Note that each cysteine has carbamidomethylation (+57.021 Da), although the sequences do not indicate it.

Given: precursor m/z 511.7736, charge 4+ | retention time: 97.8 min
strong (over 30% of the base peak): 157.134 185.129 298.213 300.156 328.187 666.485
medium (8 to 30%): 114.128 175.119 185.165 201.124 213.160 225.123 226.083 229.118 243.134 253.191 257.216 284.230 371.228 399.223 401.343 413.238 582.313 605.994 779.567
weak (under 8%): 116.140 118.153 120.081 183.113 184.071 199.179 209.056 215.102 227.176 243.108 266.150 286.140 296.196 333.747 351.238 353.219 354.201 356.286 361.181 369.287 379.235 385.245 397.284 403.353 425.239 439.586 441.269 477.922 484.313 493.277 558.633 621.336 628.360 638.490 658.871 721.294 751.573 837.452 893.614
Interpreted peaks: {"y1": 175.119, "a2": 201.124, "b2": 229.118, "b3": 300.156, "y3": 361.181, "y11^3": 439.586, "y12^3": 477.922, "y14^3": 558.633, "y15^3": 582.313, "y16^3": 605.994, "y11^2": 658.871, "y6": 721.294, "y14^2": 837.452}
Shortlist: {"DLAALEDK[Dimethyl]VK[Dimethyl]ALCAEADR": "very low"}
Precursor neutral mass: 2043.065 Da

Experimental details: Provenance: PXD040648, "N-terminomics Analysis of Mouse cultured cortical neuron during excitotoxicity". The sample under study is from Mus musculus. The study asks which neuronal proteins are proteolytically processed during glutamate-induced excitotoxicity, using N-terminomics (TAILS) on cultured mouse cortical neurons. Untreated neurons and neurons treated with 100 µM glutamate, with or without 20 µM calpeptin, for 30 or 240 min were differentially dimethyl-labelled and combined 1:1, in three biological replicates. These runs appear to be fractions of a calpeptin plus glutamate, 240 min, replicate 3 mix. Recorded for this sample: strain: C57BL/6; material: primary cortical neurons (embryonic, 7 days in vitro); medium: neurobasal medium with B27; extract: N-terminal peptide enrichment (TAILS); fraction: fraction 2. Protease: trypsin. For these measurements the instrument was LTQ Orbitrap and fragmentation was done by HCD.